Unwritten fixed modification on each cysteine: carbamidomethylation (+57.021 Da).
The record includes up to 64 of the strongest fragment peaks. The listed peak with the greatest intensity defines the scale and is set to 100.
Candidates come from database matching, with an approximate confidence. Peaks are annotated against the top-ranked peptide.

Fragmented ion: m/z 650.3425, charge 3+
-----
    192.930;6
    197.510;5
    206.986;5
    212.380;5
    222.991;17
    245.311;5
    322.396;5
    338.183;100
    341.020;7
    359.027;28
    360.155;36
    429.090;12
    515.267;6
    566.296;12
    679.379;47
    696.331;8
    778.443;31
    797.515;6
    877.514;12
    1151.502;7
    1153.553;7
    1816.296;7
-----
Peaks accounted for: y2 +YR (338.183), y4 +LD (566.296), y5 +L (679.379), y6 +V (778.443), y7 +V (877.514), b7-17 (696.331), b11-18 (1153.553), internal PFD (360.155)
Peptide: NNNSIVAPFDVVLLDYR [0.90]
Modified residues: none
Chemical formula: C88H137N23O27
Calculated mass: 1948.0054 Da
Precursor mass error: +0.1 ppm
Explained intensity: 67%
Bond coverage: 5 of 16
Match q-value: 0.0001
Protein match: Putative signal transduction response regulator, receiver domain (NVIE_015260, A0A060HRE3)
Location: 97-113
Precursor neutral mass: 1948.006 Da

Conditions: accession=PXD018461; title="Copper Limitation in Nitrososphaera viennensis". Species sampled: Nitrososphaera viennensis EN76. Biomass filtered, bead-beating lysis, TRIzol protein extraction, methanol/acetone wash, in-solution Lys-C/trypsin digestion, desalting; 0.5 µg peptides on EASY-Spray C18, label-free DDA HCD on Q Exactive Plus. enzyme=trypsin. The mass spectrometer used for acquisition was Q Exactive Plus. The peak lists were processed by MaxQuant, which moves fragments of known charge to their 1+ m/z.